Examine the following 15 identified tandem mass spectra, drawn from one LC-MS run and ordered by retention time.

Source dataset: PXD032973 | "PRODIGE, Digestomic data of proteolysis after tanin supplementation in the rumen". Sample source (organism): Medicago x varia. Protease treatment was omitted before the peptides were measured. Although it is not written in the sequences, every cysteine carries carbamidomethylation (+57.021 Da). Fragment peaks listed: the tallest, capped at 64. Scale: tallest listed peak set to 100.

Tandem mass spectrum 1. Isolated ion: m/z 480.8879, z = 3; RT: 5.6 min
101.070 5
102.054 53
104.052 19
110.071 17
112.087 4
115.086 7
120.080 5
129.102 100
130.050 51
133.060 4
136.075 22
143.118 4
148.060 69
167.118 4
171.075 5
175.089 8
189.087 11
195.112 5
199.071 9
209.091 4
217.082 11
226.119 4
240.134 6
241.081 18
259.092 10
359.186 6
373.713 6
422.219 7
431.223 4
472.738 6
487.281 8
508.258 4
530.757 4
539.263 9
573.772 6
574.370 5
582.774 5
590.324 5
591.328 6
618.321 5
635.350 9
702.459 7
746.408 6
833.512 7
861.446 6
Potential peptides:
#1 MARKMKDTDSEE (0.99)
Precursor mass error: +2.4 ppm | Intensity explained: 57% | Bonds covered: 8 of 11 | Observed mass: 1439.642 Da
Annotated peaks: y1 (148.060); b3 (359.186); b4 (487.281); b5 (618.321); b6 (746.408); b6^2 (373.713); b7 (861.446); b7^2 (431.223); b9^2 (539.263); b10^2 (582.774); y1-H2O (130.050); y2-H2O (259.092); b7-H2O^2 (422.219); b8-H2O^2 (472.738); b9-NH3^2 (530.757); b10-H2O^2 (573.772); a2 (175.089); a5 (590.324); int. DT-CO (189.087); int. DT-H2O (199.071); int. DT (217.082); imm E (102.054); imm M (104.052); imm R-NH3 (112.087)

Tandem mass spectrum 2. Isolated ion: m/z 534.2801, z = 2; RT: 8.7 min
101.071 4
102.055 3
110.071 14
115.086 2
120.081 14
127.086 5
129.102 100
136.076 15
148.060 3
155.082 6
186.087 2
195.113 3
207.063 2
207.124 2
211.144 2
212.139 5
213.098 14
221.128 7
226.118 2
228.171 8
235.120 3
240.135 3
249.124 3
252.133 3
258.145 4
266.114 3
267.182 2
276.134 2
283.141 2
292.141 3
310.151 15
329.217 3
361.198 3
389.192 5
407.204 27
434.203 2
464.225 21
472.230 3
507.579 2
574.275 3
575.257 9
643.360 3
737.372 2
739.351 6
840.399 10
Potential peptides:
#1 VKTFQGPPHG (0.90)
Precursor mass error: -9.7 ppm | Intensity explained: 56% | Bonds covered: 6 of 9 | Observed mass: 1066.546 Da
Annotated peaks: y2 (213.098); y3 (310.151); y4 (407.204); y5 (464.225); y7 (739.351); y8 (840.399); b2 (228.171); b3 (329.217); y3-H2O (292.141); y4-H2O (389.192); y6-NH3 (575.257); b2-NH3 (211.144); b6-H2O (643.360); int. GP-CO (127.086); int. GP (155.082); int. QG (186.087); int. PP (195.113); int. PH-CO (207.124); int. TF-CO (221.128); int. PH (235.120); int. TF (249.124); int. GPP (252.133); int. FQ (276.134); int. QGP (283.141); int. TFQG (434.203); imm Q (101.071); imm H (110.071); imm F (120.081)

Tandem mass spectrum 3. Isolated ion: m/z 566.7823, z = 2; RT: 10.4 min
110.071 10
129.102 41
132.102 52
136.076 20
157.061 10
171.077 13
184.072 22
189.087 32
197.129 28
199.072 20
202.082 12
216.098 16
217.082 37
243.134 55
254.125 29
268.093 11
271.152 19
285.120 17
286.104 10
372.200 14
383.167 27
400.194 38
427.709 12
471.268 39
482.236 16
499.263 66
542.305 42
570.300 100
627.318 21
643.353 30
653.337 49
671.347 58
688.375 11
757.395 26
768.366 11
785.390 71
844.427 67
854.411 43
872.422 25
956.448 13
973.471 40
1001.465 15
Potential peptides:
#1 NREVATNSEL (0.99)
Precursor mass error: -1.7 ppm | Intensity explained: 84% | Bonds covered: 8 of 9 | Observed mass: 1131.550 Da
Annotated peaks: y1 (132.102); b2 (271.152); b3 (400.194); b4 (499.263); b5 (570.300); b6 (671.347); b7 (785.390); b8 (872.422); b9 (1001.465); y2-H2O (243.134); b2-NH3 (254.125); b3-NH3 (383.167); b4-NH3 (482.236); b6-H2O (653.337); b7-NH3 (768.366); b8-H2O (854.411); b8-H2O^2 (427.709); a3 (372.200); a4 (471.268); a5 (542.305); a6 (643.353); a7 (757.395); a8 (844.427); a9 (973.471); int. NS-H2O (184.072); int. SE-CO (189.087); int. SE-H2O (199.072); int. NS (202.082); int. TN (216.098); int. SE (217.082)

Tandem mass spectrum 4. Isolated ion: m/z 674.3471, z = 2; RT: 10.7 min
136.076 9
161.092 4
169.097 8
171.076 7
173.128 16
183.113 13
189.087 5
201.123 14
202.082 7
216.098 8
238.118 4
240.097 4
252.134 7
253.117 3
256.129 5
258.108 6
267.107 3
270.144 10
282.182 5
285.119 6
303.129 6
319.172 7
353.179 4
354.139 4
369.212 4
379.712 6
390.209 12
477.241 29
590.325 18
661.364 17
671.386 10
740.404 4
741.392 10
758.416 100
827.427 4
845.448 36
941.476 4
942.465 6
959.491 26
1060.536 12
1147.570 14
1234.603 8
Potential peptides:
#1 LSSTNSPALSAGRS (0.99)
Precursor mass error: +0.5 ppm | Intensity explained: 88% | Bonds covered: 11 of 13 | Observed mass: 1346.680 Da
Annotated peaks: y3 (319.172); y4 (390.209); y5 (477.241); y6 (590.325); y7 (661.364); y8 (758.416); y8^2 (379.712); y9 (845.448); y10 (959.491); y11 (1060.536); y12 (1147.570); y13 (1234.603); b2 (201.123); y8-H2O (740.404); y8-NH3 (741.392); y10-NH3 (942.465); b2-H2O (183.113); b3-H2O (270.144); a2 (173.128); int. ST-CO (161.092); int. PA (169.097); int. ST-H2O (171.076); int. ST (189.087); int. NS (202.082); int. TN (216.098); int. SPA-H2O (238.118); int. SPA (256.129); int. PAL (282.182); int. STN-H2O (285.119); int. STN (303.129); int. SPAL (369.212)

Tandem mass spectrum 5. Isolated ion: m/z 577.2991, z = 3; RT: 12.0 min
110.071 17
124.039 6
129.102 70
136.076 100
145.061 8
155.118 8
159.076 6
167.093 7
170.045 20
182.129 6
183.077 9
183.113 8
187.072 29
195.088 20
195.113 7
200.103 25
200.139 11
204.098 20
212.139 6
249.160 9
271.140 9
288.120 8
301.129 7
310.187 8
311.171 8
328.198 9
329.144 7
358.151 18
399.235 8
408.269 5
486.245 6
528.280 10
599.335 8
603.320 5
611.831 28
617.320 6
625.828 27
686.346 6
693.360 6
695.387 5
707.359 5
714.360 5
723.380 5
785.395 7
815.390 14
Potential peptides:
#1 KAQAETGEIKGHYLNA (0.99)
Precursor mass error: -2.3 ppm | Intensity explained: 66% | Bonds covered: 9 of 15 | Observed mass: 1728.875 Da
Annotated peaks: y2 (204.098); b2 (200.139); b3 (328.198); b4 (399.235); b5 (528.280); b7 (686.346); b8 (815.390); b12^2 (625.828); b13^2 (707.359); y2-NH3 (187.072); y7-NH3 (785.395); b2-H2O (182.129); b2-NH3 (183.113); b3-H2O (310.187); b3-NH3 (311.171); b12-NH3^2 (617.320); int. TG (159.076); int. GH-CO (167.093); int. GH (195.088); int. AQ (200.103); int. AQA (271.140); int. ETG (288.120); int. HY (301.129); int. QAE (329.144); int. GHY (358.151); int. KGHY (486.245); imm H (110.071); imm Y (136.076)

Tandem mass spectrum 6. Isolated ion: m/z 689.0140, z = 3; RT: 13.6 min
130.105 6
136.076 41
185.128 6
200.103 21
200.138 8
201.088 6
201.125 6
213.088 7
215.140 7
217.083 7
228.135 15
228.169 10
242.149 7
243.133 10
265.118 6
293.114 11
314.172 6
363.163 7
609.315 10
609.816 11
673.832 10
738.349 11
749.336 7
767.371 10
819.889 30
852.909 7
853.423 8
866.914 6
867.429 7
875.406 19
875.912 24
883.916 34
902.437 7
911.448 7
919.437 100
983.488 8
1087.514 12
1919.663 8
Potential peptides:
#1 VKAQYEEIAQRSRAEAES (0.90)
Precursor mass error: -1.7 ppm | Intensity explained: 81% | Bonds covered: 8 of 17 | Observed mass: 2064.020 Da
Annotated peaks: y7 (749.336); y11^2 (609.315); y12^2 (673.832); y13^2 (738.349); y14^2 (819.889); y15^2 (883.916); y16^2 (919.437); y17^2 (983.488); b2 (228.169); y2-H2O (217.083); y10-NH3 (1087.514); y15-NH3^2 (875.406); int. IA (185.128); int. AQ (200.103); int. KA (200.138); int. AE (201.088); int. EI-CO (215.140); int. EI (243.133); int. YE-CO (265.118); int. YE (293.114); int. EIA (314.172); int. AQY (363.163); imm Y (136.076); y11^2 13C (609.816); y15-NH3^2 13C (875.912)

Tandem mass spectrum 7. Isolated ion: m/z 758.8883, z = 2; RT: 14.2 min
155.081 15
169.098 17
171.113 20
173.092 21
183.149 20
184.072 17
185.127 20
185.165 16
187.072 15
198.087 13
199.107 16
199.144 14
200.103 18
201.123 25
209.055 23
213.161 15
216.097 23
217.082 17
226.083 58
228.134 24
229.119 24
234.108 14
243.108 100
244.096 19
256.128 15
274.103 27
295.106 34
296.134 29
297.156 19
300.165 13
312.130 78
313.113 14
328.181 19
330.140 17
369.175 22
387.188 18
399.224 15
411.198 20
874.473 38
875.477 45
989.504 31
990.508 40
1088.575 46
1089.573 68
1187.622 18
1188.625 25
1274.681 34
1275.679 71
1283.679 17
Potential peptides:
#1 NQSVVDSQGRVINT (0.90)
Precursor mass error: -1.4 ppm | Intensity explained: 41% | Bonds covered: 6 of 13 | Observed mass: 1515.762 Da
Annotated peaks: y2 (234.108); y8 (874.473); y9 (989.504); y10 (1088.575); y11 (1187.622); y12 (1274.681); b2 (243.108); b3 (330.140); b12 (1283.679); y2-H2O (216.097); y2-NH3 (217.082); b2-NH3 (226.083); b3-H2O (312.130); b3-NH3 (313.113); b4-H2O (411.198); y11 13C (1188.625)

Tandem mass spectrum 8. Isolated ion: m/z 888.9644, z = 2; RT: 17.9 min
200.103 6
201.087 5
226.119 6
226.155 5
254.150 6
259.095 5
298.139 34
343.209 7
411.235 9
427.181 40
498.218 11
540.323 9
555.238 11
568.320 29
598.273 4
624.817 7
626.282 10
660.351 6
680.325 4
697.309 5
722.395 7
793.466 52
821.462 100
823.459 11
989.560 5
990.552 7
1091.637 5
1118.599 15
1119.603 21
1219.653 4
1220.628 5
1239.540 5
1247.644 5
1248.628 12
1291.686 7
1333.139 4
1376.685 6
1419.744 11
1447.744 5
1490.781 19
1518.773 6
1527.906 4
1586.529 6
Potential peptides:
#1 RVSPQPGVPAEEAGAAVAA (0.90)
Precursor mass error: -1.3 ppm | Intensity explained: 66% | Bonds covered: 7 of 18 | Observed mass: 1775.914 Da
Annotated peaks: b3 (343.209); b5 (568.320); b7 (722.395); b8 (821.462); b10 (989.560); b11 (1118.599); b12 (1247.644); a5 (540.323); a8 (793.466); int. AGA (200.103); int. PGV (254.150); int. PAE (298.139); int. PAEE (427.181); int. PAEEA (498.218); int. PAEEAG (555.238); b11 13C (1119.603)

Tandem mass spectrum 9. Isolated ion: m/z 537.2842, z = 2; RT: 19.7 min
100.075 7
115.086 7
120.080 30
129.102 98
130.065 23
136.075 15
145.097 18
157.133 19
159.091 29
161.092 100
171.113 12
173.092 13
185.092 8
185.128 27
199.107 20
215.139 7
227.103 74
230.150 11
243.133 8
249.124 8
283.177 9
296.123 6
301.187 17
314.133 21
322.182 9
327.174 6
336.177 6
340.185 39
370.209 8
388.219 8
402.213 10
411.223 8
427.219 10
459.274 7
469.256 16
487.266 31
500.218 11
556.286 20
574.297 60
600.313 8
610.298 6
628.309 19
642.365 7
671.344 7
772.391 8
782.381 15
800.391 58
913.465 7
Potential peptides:
#1 ATKWSPELAA (0.99)
Precursor mass error: -1.4 ppm | Intensity explained: 70% | Bonds covered: 7 of 9 | Observed mass: 1072.554 Da
Annotated peaks: y2 (161.092); b2 (173.092); b3 (301.187); b4 (487.266); b5 (574.297); b6 (671.344); b6^2 (336.177); b7 (800.391); b3-H2O (283.177); b4-H2O (469.256); b5-H2O (556.286); b6-H2O^2 (327.174); b7-H2O (782.381); a2 (145.097); a4 (459.274); int. LA-CO (157.133); int. SP (185.092); int. LA (185.128); int. PE-CO (199.107); int. EL-CO (215.139); int. PE (227.103); int. TK (230.150); int. EL (243.133); int. SPE-H2O (296.123); int. SPE (314.133); int. PEL (340.185); int. KWS (402.213); int. PELA (411.223); int. SPEL (427.219); imm W (159.091)

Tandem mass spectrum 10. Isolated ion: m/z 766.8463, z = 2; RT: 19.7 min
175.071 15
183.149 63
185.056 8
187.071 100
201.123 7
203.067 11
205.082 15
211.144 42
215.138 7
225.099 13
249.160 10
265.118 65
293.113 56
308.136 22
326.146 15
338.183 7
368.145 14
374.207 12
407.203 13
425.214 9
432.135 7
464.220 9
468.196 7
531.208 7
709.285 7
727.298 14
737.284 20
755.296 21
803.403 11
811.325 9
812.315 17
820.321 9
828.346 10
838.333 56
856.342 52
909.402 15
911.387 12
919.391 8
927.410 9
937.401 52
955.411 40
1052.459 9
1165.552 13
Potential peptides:
#1 DSGDGVSHTVPIYEG (0.99)
Precursor mass error: -0.7 ppm | Intensity explained: 85% | Bonds covered: 9 of 14 | Observed mass: 1531.678 Da
Annotated peaks: y2 (205.082); y3 (368.145); b2 (203.067); b5 (432.135); b6 (531.208); b8 (755.296); b9 (856.342); b10 (955.411); b11 (1052.459); b12 (1165.552); y2-H2O (187.071); b2-H2O (185.056); b8-H2O (737.284); b9-H2O (838.333); b10-H2O (937.401); a2 (175.071); a8 (727.298); a9 (828.346); int. PI-CO (183.149); int. TV (201.123); int. PI (211.144); int. SH (225.099); int. YE-CO (265.118); int. YE (293.113); int. SHT-H2O (308.136); int. SHT (326.146); int. HTV (338.183); int. PIY (374.207); int. VSHT (425.214)

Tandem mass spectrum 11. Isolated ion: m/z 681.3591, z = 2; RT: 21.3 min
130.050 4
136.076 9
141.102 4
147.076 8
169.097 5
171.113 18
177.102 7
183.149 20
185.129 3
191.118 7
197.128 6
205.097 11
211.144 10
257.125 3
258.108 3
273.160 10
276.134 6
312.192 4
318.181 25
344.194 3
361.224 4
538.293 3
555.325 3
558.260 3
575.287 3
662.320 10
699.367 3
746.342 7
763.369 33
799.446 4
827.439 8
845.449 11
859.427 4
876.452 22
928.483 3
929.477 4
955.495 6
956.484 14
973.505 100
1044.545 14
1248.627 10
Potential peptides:
#1 LGFAPLTSRGSQQ (0.99)
Precursor mass error: -4.6 ppm | Intensity explained: 82% | Bonds covered: 9 of 12 | Observed mass: 1360.704 Da
Annotated peaks: y1 (147.076); y5 (575.287); y6 (662.320); y7 (763.369); y8 (876.452); y9 (973.505); y10 (1044.545); y12 (1248.627); b2 (171.113); b3 (318.181); y1-NH3 (130.050); y2-H2O (257.125); y2-NH3 (258.108); y5-NH3 (558.260); y7-NH3 (746.342); y8-NH3 (859.427); y9-H2O (955.495); y9-NH3 (956.484); int. AP-CO (141.102); int. AP (169.097); int. GF-CO (177.102); int. PL-CO (183.149); int. GF (205.097); int. PL (211.144); int. GFA (276.134); int. PLT (312.192); int. PLTSR (555.325)

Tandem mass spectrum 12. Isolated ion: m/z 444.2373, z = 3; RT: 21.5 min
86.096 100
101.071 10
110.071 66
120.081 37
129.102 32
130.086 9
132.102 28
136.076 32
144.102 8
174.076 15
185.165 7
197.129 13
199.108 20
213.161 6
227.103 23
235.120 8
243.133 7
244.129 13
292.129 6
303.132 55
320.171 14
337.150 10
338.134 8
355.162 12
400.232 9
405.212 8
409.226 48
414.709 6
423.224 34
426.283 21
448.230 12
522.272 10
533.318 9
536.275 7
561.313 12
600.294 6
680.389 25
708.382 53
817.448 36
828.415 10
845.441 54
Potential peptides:
#1 YRQLFHPEQL (0.90)
Precursor mass error: +5.3 ppm | Intensity explained: 69% | Bonds covered: 7 of 9 | Observed mass: 1329.690 Da
Annotated peaks: y1 (132.102); b2 (320.171); b3 (448.230); b4 (561.313); b5 (708.382); b6 (845.441); b6^2 (423.224); b8^2 (536.275); y2-NH3 (243.133); b6-NH3 (828.415); b6-NH3^2 (414.709); a4 (533.318); a5 (680.389); a6 (817.448); int. PE-CO (199.108); int. PE (227.103); int. HP (235.120); int. PEQ-H2O (337.150); int. PEQ (355.162); imm L/I (86.096); imm Q (101.071); imm H (110.071); imm F (120.081); imm Y (136.076)

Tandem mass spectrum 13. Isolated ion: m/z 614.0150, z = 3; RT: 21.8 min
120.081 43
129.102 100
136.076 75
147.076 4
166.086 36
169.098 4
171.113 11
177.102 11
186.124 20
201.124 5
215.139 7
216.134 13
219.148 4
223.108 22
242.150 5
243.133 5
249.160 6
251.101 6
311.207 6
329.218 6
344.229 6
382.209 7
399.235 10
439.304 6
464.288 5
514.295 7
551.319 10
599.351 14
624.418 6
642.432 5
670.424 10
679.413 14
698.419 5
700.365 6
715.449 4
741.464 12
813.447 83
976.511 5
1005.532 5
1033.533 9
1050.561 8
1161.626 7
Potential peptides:
#1 LERLSVDYGKKSKLGF (0.99)
Precursor mass error: -1.2 ppm | Intensity explained: 70% | Bonds covered: 12 of 15 | Observed mass: 1839.023 Da
Annotated peaks: y1 (166.086); y2 (223.108); y4 (464.288); y5 (551.319); y6 (679.413); y9^2 (514.295); b2 (243.133); b3 (399.235); b5 (599.351); b6 (698.419); b7 (813.447); b8 (976.511); b9 (1033.533); b10 (1161.626); b3-NH3 (382.209); a2 (215.139); a6 (670.424); a9 (1005.532); int. LG (171.113); int. GK (186.124); int. LS (201.124); int. KS (216.134); int. SKL-H2O (311.207); int. SKL (329.218); int. KKS (344.229); imm F (120.081); imm Y (136.076)

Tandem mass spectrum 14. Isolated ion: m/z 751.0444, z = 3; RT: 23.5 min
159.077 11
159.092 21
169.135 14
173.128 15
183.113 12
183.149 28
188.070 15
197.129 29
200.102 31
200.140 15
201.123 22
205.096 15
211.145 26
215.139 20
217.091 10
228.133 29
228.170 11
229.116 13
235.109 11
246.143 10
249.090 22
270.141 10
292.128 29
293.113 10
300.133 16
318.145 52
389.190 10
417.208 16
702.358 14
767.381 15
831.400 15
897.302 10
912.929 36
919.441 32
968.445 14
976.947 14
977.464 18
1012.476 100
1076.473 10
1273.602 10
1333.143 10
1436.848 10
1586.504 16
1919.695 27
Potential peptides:
#1 VKAQYEEIAQRSRAEAESW (0.90)
Precursor mass error: +3.8 ppm | Intensity explained: 35% | Bonds covered: 7 of 18 | Observed mass: 2250.111 Da
Annotated peaks: y1 (205.096); y2 (292.128); y14^2 (831.400); y15^2 (912.929); y16^2 (976.947); y17^2 (1012.476); b2 (228.170); b12^2 (702.358); y11-NH3 (1273.602); y16-NH3^2 (968.445); b2-NH3 (211.145); imm W (159.092)

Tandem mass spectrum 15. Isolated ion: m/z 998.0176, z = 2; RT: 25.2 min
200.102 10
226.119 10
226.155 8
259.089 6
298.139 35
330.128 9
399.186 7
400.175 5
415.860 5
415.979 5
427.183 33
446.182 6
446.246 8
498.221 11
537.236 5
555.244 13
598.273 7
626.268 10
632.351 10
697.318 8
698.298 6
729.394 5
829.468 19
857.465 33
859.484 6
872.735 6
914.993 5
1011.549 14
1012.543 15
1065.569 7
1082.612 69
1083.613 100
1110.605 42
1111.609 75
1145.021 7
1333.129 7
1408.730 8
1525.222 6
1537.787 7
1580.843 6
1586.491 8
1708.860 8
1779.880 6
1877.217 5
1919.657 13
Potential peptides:
#1 AAFRVSPQPGVPAEEAGAAVA (0.90)
Precursor mass error: -0.7 ppm | Intensity explained: 29% | Bonds covered: 6 of 20 | Observed mass: 1994.021 Da
Annotated peaks: b4 (446.246); b6 (632.351); b7 (729.394); b8 (857.465); b10 (1011.549); b11 (1110.605); a8 (829.468); a11 (1082.612)